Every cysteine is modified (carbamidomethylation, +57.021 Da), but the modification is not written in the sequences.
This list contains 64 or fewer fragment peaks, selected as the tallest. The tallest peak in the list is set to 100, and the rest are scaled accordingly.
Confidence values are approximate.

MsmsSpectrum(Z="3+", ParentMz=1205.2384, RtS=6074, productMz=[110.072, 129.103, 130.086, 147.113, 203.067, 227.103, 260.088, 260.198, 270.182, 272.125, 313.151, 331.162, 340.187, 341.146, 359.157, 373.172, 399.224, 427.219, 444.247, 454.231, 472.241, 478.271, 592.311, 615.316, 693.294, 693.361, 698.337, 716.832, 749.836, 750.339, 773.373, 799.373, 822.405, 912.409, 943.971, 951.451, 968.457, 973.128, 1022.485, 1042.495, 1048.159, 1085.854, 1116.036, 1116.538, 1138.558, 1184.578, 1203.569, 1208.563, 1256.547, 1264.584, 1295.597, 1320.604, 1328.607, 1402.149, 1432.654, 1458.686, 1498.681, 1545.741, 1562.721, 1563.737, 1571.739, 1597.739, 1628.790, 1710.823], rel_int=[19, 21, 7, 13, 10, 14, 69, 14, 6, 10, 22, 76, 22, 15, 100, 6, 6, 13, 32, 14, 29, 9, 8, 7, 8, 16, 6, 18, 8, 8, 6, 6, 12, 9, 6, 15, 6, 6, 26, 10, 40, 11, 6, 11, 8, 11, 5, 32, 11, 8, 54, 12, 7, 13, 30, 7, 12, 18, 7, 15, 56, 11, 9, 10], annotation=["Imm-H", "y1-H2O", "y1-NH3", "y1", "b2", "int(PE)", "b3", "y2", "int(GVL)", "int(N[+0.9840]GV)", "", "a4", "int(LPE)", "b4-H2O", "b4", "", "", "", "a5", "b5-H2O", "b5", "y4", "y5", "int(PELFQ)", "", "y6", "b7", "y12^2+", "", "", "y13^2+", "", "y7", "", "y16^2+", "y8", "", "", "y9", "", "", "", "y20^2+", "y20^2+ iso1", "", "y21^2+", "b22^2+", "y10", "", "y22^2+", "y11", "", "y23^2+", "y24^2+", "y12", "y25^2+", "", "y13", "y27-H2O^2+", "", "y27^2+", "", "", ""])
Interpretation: SN[+0.9840]GVLPELFQCHGTADELVLHSWAEETNSMLK
Est. probability: 99%
Chemical formula: C157H241N41O53S2
Calculated monoisotopic mass: 3612.6865 Da
Precursor error: +1.9 ppm
Matched intensity: 78%
Backbone bonds with an ion: 23 of 31
Protein: Lysophospholipase-like protein 1 (LYPLAL1, Q5VWZ2)
Protein positions: 164-195
Precursor neutral mass: 3612.693 Da

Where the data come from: Sample from Homo sapiens. Sample conditions: material: kidney tissue; method: LC-MS/MS, Q Exactive HF. Digestion of the proteins employed trypsin. The fragmentation method was HCD.